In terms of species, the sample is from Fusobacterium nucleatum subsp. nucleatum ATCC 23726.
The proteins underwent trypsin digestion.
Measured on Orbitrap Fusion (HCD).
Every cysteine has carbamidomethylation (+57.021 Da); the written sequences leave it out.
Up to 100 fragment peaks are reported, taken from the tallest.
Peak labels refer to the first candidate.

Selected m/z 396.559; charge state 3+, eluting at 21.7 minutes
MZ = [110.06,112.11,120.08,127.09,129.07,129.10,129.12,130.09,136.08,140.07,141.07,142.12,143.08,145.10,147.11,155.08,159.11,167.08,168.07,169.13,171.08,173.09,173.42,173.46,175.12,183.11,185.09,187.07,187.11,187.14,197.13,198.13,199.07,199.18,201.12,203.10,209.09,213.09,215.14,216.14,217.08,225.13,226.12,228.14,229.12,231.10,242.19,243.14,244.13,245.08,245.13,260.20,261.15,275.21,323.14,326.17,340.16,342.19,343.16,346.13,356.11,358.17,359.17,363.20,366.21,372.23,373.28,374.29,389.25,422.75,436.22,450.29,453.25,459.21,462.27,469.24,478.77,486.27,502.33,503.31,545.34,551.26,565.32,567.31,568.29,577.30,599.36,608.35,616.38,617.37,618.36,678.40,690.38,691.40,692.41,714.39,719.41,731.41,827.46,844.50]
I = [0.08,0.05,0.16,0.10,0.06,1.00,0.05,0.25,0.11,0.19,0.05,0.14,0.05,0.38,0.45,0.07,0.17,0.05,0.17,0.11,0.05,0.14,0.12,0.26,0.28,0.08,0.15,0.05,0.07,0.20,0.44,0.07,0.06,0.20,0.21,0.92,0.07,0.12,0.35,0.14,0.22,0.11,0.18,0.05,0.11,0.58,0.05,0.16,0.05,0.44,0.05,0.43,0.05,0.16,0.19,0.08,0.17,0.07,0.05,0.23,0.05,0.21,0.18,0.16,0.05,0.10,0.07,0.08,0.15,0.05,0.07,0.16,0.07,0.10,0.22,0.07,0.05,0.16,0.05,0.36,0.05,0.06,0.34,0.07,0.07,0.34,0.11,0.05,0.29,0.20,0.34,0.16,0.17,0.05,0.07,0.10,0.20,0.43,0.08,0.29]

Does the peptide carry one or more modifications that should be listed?
No modifications to list.

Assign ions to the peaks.
y1 +K 147.11
y2 +K 275.21
y3 +N 389.25
y5 +LN 616.38
y6 +D 731.41
y6^2+ 366.21
y7 +L 844.50
y7^2+ 422.75
b2 +IT 215.14
y1-18 129.10
y1-17 130.09
y3-17 372.23
y4-17 486.27
y5-17 599.36
y6-17 714.39
y7-17 827.46
b2-18 197.13
b3-18 326.17
a2 187.14
int DLN 343.16
int TELD 459.21

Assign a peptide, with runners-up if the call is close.
ITELDLNNKK (prob. 99%)

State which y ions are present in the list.
y1, y2, y3, y5, y6 and y7.

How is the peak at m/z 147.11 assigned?
The ion at m/z 147.11 is y1, corresponding to the last residue (K), charge 1+.